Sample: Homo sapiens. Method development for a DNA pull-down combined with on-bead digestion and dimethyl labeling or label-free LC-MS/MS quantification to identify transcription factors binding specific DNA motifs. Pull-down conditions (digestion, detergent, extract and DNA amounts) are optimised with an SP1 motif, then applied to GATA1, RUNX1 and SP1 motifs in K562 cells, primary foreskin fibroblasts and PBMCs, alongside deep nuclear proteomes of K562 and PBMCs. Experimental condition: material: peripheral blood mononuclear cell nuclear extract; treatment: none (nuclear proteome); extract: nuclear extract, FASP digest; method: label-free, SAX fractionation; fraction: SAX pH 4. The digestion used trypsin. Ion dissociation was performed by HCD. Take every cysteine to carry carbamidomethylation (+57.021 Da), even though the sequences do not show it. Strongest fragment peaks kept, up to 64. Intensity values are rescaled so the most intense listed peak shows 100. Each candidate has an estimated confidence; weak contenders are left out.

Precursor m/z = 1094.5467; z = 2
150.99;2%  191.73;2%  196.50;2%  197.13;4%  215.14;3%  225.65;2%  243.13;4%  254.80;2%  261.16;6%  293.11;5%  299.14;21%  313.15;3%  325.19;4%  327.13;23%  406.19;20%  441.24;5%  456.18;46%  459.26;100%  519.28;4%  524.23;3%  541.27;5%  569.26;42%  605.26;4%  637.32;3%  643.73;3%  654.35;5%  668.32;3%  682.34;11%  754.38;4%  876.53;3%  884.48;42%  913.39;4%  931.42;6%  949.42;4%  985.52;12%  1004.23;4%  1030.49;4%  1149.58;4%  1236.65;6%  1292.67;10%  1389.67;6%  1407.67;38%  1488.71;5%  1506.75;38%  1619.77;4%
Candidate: YYELIVN[Deamidated]GSYTPQTVPTGGK
Certainty: 99%
Modified residues: deamidation on N7; Formula: C100H150N22O33; Calculated mass: 2187.0736 Da; Mass error: +2.4 ppm; Matched intensity: 82%; Bond coverage: 9 of 19; From protein: Histone-lysine N-methyltransferase SETD1A (SETD1A, O15047); Position in protein: 179-198; Organism: Homo sapiens; Order not fixed by the main ion series: N7-Y10, P12-V15, P16-T17, G18-K20
Peak labels: 197.13 (internal VP); 215.14 (internal EL-28); 243.13 (internal EL); 261.16 (y(3)); 293.11 (internal YE); 299.14 (a(2)); 327.13 (b(2)); 406.19 (internal YEL); 456.18 (b(3)); 459.26 (y(5)); 519.28 (internal YELI); 541.27 (a(4)); 569.26 (b(4)); 654.35 (a(5)); 682.34 (b(5)); 884.48 (y(9)); 985.52 (y(10)); 1389.67 (y(14)-18); 1407.67 (y(14)); 1506.75 (y(15))